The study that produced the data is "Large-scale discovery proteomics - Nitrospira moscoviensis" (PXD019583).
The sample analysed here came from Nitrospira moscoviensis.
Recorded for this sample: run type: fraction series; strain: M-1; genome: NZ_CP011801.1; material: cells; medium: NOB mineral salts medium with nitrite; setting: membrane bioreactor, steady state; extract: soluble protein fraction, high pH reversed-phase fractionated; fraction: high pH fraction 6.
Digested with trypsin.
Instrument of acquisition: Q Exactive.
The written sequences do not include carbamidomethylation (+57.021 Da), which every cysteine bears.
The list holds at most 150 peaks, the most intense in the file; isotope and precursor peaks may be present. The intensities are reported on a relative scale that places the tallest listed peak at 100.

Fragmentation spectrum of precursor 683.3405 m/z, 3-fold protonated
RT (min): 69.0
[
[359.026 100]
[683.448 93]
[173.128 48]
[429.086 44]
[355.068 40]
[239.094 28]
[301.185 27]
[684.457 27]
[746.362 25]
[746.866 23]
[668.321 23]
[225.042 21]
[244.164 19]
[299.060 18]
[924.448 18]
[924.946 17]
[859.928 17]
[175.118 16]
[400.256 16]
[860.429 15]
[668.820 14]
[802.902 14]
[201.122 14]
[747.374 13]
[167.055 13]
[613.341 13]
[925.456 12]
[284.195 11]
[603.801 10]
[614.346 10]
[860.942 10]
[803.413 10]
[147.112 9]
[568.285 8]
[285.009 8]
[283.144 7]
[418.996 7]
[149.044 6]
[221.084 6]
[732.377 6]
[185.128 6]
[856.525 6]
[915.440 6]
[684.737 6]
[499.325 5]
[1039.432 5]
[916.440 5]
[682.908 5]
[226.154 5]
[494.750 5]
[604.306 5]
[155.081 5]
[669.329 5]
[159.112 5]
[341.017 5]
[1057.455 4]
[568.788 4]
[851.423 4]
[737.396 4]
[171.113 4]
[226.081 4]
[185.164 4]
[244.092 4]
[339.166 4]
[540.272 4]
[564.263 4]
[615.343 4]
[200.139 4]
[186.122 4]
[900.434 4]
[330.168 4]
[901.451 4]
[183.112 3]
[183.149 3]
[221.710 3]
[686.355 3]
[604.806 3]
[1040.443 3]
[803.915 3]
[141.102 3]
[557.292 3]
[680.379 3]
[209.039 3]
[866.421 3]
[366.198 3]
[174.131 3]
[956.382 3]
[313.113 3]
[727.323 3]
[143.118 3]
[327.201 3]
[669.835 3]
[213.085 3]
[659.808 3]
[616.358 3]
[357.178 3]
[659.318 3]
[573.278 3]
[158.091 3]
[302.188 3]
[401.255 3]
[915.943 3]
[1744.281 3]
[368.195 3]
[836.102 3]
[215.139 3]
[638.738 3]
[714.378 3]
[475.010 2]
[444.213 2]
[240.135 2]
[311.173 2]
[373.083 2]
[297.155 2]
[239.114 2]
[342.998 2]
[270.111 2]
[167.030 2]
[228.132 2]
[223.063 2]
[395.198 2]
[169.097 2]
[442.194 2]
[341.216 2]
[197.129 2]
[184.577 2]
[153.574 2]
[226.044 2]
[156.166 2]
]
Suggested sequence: SLENLK(fo)EAFAGESQANRR, probability 0.90
PTMs: formylation on K6; Calculated monoisotopic mass: 2047.0083 Da; Share of listed intensity explained: 32%; Bonds covered: 10 of 17; Taxon: Nitrospira moscoviensis; Precursor neutral mass: 2047.000 Da; Order taken from the database: S1-L2, A10-E12, S13-R17
Peaks accounted for:
158.091  y1-NH3
173.128  a2
174.131  a2 13C
175.118  y1
183.112  b2-H2O
201.122  b2
330.168  b3
339.166  internal LEN-H2O
357.178  internal LEN
366.198  y6(2+)
444.213  b4
494.750  y9(2+)
540.272  b5-NH3
557.292  b5
568.285  y10(2+)
568.788  y10(2+) 13C
603.801  y11(2+)
604.306  y11(2+) 13C
604.806  y11(2+) 13C2
659.318  b12(2+)
659.808  y12-NH3(2+)
668.321  y12(2+)
668.820  y12(2+) 13C
746.362  y13(2+)
746.866  y13(2+) 13C
747.374  y13(2+) 13C2
802.902  y14(2+)
851.423  y15-NH3(2+)
859.928  y15(2+)
860.429  y15(2+) 13C
900.434  y8-NH3
915.440  y16-H2O(2+)
915.943  y16-H2O(2+) 13C
916.440  y16-H2O(2+) 13C2
924.448  y16(2+)
924.946  y16(2+) 13C
925.456  y16(2+) 13C2